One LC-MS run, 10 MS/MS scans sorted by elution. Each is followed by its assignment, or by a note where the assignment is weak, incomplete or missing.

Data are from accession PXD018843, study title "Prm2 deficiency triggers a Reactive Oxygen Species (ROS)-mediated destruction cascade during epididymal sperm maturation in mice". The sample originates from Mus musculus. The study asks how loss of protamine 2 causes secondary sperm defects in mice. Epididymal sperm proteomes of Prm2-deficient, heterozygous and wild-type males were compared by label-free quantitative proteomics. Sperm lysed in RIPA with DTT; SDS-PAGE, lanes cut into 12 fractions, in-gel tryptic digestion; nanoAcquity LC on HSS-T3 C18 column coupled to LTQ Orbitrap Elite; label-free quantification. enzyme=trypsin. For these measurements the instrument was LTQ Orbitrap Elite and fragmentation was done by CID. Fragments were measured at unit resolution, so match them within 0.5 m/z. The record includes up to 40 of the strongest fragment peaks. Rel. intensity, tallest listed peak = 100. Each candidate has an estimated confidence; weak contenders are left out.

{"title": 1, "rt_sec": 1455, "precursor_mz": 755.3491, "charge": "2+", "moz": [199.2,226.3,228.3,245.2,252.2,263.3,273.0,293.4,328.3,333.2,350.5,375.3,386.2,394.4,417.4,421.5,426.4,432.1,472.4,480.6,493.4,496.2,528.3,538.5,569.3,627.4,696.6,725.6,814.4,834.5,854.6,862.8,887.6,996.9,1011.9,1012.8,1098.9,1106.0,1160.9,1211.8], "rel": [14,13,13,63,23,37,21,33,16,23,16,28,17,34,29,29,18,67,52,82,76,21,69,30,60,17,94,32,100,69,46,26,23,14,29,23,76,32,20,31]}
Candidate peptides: {"GIGPSSTDVSEM(+15.99)GTR": "good, 90%"}
Labelled peaks: 696.6 = y6, 480.6 = y4, 1098.9 = y10, 394.4 = b5-18, 1011.9 = y9, 333.2 = y3, 228.3 = b3

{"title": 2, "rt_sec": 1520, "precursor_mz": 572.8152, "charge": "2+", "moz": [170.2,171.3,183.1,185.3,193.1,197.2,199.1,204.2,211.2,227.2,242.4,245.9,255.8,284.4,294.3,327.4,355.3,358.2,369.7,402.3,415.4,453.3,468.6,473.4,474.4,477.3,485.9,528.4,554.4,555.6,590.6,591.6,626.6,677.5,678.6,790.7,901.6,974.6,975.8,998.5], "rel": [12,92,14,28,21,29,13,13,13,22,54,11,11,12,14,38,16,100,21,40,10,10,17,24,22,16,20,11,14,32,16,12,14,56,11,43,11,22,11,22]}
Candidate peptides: {"VAAIISAEGDAK": "firm, 99%"}
Labelled peaks: 171.3 = b2, 677.5 = y7, 242.4 = b3, 790.7 = y8, 327.4 = a4, 555.6 = b6, 998.5 = b11, 974.6 = y10, 468.6 = b5, 590.6 = y6, 355.3 = b4, 626.6 = b7, 975.8 = y10+i, 678.6 = y7+i

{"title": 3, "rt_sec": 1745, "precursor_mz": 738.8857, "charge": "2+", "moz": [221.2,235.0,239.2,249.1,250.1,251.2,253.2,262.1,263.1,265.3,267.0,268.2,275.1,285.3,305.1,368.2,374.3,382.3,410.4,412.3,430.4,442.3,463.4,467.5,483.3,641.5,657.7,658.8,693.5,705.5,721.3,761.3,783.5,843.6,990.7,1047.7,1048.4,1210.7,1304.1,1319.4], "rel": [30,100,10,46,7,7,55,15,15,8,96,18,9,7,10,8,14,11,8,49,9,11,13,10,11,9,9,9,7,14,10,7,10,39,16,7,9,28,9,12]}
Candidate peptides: {"HEYGFVSSKPLGR": "firm, 99%"}
Labelled peaks: 267.0 = b2, 412.3 = b3-18, 249.1 = b2-18, 843.6 = y8, 1210.7 = y11, 990.7 = y9, 442.3 = y4, 239.2 = a2, 657.7 = y6, 430.4 = b3, 1047.7 = y10

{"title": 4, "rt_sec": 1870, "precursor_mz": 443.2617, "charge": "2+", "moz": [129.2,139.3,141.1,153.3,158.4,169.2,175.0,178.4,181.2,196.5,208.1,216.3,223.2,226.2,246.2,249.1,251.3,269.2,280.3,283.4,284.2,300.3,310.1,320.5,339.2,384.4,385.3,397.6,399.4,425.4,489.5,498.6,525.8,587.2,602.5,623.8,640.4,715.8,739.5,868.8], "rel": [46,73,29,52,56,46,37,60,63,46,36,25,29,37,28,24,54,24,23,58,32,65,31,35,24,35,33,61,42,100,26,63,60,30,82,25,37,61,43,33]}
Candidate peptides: {"LGLLQDAR": "firm, 98%"}
Labelled peaks: 602.5 = y5, 397.6 = b4, 715.8 = y6, 153.3 = b2-18, 640.4 = b6, 246.2 = y2, 489.5 = y4

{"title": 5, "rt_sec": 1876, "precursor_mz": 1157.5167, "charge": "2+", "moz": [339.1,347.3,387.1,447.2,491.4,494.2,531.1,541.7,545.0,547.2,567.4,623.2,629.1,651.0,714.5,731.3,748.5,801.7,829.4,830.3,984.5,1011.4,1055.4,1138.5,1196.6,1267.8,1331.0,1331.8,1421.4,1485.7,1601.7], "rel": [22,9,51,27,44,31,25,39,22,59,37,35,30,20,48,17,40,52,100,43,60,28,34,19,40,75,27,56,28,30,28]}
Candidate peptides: {"LDTLRDDPEM(+15.99)QPTYEM(+15.99)AEK": "good, 90%"}
Labelled peaks: 829.4 = b7, 984.5 = y8, 714.5 = b6 or b12^2, 830.3 = b7+i, 623.2 = y5, 1055.4 = b9, 494.2 = y4, 1485.7 = y12, 347.3 = y3

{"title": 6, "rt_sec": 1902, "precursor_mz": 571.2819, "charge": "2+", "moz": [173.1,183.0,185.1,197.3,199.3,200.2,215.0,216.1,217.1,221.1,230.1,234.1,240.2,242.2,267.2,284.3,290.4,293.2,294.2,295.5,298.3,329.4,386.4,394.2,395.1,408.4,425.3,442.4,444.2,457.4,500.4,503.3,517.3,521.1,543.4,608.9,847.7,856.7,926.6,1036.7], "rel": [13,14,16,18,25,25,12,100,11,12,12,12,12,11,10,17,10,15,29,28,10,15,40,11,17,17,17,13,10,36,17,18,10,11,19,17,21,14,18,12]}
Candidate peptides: {"TNLENLYM(+15.99)K": "good, 95%"}
Labelled peaks: 216.1 = b2, 457.4 = y3, 294.2 = y2, 199.3 = b2-17, 926.6 = y7, 329.4 = b3, 521.1 = y8^2

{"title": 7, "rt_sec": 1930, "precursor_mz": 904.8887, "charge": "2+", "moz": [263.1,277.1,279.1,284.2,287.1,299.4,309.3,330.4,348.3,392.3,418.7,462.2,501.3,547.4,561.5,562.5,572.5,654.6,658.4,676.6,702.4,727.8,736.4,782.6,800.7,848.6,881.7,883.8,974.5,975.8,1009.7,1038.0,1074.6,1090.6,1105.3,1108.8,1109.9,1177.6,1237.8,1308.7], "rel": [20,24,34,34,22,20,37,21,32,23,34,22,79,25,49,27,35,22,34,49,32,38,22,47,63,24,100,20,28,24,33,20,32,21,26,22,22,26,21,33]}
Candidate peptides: {"(-17.03)-QLEM(+15.99)AEVQDSNM(+15.99)EAAK": "good, 90%"}
Labelled peaks: 881.7 = y8, 501.3 = b4, 800.7 = b7, 782.6 = b7-18, 572.5 = b5, 418.7 = y4, 1009.7 = y9, 1308.7 = y12, 547.4 = y5-18, 1108.8 = y10, 1237.8 = y11, 1090.6 = y10-18

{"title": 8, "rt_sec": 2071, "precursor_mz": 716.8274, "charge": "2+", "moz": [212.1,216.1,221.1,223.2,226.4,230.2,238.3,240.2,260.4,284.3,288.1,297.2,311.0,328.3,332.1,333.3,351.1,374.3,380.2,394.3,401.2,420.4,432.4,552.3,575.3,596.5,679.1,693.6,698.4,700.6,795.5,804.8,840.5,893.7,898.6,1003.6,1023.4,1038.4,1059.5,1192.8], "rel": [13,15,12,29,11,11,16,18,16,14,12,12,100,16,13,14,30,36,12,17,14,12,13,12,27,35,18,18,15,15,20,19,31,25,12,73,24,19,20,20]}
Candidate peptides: {"EAQTYM(+15.99)GDFNLK": "firm, 98%"}
Labelled peaks: 1003.6 = y8, 374.3 = y3, 840.5 = y7, 575.3 = b5-18, 1059.5 = b9, 693.6 = y6, 260.4 = y2

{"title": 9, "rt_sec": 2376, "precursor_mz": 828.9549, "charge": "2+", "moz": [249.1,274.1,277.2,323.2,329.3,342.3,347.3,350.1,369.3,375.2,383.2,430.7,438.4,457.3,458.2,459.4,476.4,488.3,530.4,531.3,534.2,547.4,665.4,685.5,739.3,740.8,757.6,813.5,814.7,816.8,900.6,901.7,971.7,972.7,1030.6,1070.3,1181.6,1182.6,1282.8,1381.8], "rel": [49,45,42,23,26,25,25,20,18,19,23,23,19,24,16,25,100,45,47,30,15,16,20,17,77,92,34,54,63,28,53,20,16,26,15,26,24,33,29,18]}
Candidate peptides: {"FVQTPIASPQLQEAK": "firm, 99%"}
Labelled peaks: 476.4 = b4, 813.5 = y7, 900.6 = y8, 757.6 = b7, 1182.6 = b11, 1282.8 = y12, 329.3 = y3-18, 459.4 = b4-17, 347.3 = y3 or a3, 457.3 = y4-18, 901.7 = y8+i, 375.2 = b3, 971.7 = y9

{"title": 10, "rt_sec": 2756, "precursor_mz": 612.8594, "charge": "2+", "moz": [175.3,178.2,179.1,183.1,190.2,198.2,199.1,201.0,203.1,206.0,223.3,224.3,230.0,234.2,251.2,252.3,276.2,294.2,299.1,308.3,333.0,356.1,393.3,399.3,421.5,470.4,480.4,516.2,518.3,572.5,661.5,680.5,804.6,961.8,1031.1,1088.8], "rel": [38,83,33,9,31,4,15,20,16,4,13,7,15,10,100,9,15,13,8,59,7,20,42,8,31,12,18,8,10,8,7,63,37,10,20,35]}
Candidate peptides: unidentified